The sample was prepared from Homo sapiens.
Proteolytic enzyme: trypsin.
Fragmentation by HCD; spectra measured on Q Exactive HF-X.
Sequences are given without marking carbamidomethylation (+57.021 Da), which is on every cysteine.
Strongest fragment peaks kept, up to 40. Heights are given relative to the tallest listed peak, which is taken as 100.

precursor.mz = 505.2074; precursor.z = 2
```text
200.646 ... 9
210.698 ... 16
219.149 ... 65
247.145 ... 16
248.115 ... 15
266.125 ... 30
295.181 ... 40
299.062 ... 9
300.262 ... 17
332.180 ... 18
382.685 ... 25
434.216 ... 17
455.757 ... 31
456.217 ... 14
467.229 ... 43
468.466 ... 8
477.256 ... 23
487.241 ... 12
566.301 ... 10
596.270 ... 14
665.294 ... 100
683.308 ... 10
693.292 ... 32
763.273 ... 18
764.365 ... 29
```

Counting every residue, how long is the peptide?
The peptide has 9 residues.

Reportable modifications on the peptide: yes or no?
Yes (phosphorylation on S3 and a heavy SILAC label on R9).

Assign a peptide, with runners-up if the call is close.
FVS(+79.97)EGDGGR(+6.02) (confident, 99%)

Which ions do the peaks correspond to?
y7-H3PO4 = 665.294 | a2 = 219.149 | y5 = 467.229 | y3 = 295.181 | y8-H3PO4 = 764.365 | y8-H3PO4(2+) = 382.685 | y7 = 763.273 | b2 = 247.145 | y6 = 596.270 | prec-H3PO4(2+) = 456.217

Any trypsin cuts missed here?
Missed cleavages: none.